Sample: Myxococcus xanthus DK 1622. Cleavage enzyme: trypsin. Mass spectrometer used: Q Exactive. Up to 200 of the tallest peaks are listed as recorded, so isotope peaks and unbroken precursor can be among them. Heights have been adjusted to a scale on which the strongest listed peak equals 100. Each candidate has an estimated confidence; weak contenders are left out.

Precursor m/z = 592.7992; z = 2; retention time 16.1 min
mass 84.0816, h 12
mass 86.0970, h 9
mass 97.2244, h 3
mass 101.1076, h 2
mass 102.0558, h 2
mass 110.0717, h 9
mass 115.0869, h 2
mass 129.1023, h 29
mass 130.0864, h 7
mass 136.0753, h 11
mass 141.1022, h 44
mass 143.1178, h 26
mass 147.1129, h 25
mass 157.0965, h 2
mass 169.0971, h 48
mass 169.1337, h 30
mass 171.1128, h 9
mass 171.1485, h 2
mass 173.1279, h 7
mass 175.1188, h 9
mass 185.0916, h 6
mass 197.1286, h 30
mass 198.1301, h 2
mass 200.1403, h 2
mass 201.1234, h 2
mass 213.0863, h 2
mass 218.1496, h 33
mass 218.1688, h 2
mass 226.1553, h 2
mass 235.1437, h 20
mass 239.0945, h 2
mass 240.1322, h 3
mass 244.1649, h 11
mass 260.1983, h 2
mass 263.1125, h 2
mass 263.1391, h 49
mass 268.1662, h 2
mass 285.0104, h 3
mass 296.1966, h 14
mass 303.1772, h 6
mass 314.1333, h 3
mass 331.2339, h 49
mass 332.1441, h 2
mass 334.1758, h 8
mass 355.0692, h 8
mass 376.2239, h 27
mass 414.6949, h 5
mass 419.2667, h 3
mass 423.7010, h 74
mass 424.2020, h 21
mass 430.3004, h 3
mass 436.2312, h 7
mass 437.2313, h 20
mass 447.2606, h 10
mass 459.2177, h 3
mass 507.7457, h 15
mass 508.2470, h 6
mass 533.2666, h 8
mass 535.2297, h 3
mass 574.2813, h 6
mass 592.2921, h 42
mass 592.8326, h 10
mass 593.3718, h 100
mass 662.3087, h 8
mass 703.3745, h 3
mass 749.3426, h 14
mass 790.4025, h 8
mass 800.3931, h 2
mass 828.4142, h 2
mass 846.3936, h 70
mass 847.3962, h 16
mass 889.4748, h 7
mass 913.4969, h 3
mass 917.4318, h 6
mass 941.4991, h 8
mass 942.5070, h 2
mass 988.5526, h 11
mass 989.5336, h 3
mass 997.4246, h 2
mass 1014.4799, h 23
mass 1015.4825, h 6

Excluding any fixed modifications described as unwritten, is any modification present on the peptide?
No, none.

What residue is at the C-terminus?
R (arginine).

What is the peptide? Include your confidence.
AVPAPSETEGAR
Estimated confidence: 99%
Other candidates: -

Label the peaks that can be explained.
102.0558: imm E
143.1178: a2
171.1128: b2
175.1188: y1
268.1662: b3
303.1772: y3
314.1333: int. PSE
414.6949: y8-H2O++
423.7010: y8++
424.2020: y8++ M+1
459.2177: y9++
507.7457: y10++
508.2470: y10++ M+1
533.2666: y5
662.3087: y6
749.3426: y7
846.3936: y8
847.3962: y8 M+1
917.4318: y9
1014.4799: y10
1015.4825: y10 M+1

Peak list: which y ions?
y1, y3, y5, y6, y7, y8, y9 and y10.

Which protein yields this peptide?
non-specific serine/threonine protein kinase (MXAN_2177, Q1DAC3), residues 86 to 97.

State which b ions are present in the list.
b2 and b3.